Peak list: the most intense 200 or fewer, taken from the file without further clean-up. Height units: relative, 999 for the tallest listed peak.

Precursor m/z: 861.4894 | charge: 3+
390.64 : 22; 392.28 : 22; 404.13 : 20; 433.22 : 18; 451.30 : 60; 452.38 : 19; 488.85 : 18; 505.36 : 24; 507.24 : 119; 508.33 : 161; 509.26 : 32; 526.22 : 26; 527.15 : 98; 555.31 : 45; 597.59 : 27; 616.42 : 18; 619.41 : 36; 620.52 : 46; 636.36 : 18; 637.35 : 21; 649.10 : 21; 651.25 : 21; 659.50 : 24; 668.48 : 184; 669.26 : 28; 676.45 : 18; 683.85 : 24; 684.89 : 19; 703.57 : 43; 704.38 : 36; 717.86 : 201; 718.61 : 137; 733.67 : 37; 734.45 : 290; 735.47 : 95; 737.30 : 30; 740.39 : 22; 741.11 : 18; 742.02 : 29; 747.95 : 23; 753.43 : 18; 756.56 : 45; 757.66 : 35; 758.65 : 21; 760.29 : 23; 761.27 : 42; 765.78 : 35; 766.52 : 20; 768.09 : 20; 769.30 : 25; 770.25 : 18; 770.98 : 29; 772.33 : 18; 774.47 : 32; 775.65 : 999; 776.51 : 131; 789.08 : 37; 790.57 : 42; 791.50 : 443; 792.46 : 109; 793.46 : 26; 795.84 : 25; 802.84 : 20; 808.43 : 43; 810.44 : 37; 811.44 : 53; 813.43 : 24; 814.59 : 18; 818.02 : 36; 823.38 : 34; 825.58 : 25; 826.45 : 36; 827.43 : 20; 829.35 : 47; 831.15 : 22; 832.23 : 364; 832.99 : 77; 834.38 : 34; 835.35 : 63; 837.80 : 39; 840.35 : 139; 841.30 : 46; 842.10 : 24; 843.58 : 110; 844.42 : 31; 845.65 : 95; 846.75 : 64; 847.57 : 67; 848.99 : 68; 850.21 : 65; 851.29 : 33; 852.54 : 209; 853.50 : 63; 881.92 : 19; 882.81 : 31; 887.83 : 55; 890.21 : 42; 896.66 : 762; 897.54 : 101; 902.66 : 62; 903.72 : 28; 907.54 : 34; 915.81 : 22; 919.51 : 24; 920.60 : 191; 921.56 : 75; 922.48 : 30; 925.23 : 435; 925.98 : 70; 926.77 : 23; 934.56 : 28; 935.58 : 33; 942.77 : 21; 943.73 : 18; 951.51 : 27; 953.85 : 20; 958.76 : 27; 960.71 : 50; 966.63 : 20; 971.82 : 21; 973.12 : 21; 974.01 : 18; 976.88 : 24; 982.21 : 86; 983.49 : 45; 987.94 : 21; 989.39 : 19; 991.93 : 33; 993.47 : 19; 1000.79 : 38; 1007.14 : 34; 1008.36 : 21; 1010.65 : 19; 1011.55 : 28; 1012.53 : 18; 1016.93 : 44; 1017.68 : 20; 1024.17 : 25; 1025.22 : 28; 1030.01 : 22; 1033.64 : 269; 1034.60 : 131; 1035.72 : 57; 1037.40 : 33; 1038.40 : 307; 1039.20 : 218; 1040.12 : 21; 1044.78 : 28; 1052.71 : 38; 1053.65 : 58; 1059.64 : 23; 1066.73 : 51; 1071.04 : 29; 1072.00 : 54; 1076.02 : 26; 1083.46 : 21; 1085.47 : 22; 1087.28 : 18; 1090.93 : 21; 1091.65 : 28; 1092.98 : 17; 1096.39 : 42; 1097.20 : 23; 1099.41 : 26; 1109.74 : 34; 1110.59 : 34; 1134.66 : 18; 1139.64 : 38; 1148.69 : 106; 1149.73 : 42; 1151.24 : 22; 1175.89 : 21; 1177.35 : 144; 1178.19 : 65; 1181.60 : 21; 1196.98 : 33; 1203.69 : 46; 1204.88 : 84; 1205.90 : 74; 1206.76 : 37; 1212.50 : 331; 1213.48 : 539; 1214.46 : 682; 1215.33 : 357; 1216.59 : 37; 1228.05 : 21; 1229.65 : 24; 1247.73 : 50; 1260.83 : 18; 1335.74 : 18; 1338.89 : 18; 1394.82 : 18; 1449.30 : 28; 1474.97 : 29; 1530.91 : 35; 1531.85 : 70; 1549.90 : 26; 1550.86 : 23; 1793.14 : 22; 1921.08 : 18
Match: [TMTpro]-SDLK[TMTpro]GPEVDIEGPEGK[TMTpro]
Assignment confidence: confident, 99%
Next best: none found
Molecular formula: C95[13C]21H191N21[15N]6O37; Calculated monoisotopic mass: 2581.4421 Da; Precursor error: +1.7 ppm; Share of listed intensity explained: 42%; Backbone bonds with an ion: 14 of 15; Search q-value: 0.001; Protein match: Neuroblast differentiation-associated protein AHNAK (AHNAK, Q09666); Protein positions: 4486-4501; Precursor neutral mass: 2581.446 Da
Fragment matches:
392.28 → b_1
451.30 → y_1
452.38 → y_1 isotope
507.24 → b_2
508.33 → y_2
509.26 → y_2 isotope
527.15 → b_4++
619.41 → y_3-H2O
637.35 → y_3
668.48 → b_7++
717.86 → b_8++
734.45 → y_4
735.47 → y_4 isotope
775.65 → b_9++
791.50 → y_5
792.46 → y_5 isotope
832.23 → b_10++
896.66 → b_11++
920.60 → y_6
921.56 → y_6 isotope
925.23 → b_12++
982.21 → y_13++
1033.64 → y_7
1034.60 → y_7 isotope
1038.40 → b_14++ or y_14++
1052.71 → b_4
1091.65 → b_5-H2O
1109.74 → b_5
1148.69 → y_8
1149.73 → y_8 isotope
1247.73 → y_9
1530.91 → y_12
1549.90 → b_9
1550.86 → b_9 isotope

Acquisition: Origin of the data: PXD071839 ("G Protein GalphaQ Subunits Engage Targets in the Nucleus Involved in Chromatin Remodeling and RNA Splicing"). Sample organism: Homo sapiens. Experimental condition: strain: HEK293A; material: cells; extract: streptavidin pulldown of biotinylated proteins; multiplexed conditions: Galphaq(Q209L)-TurboID, Galphaq(wild type)-TurboID, TurboID-CaaX control. Protease used: trypsin. The fragmentation method was CID, and the measurements were made on Orbitrap Fusion. Fragment m/z values are accurate only to about 0.5.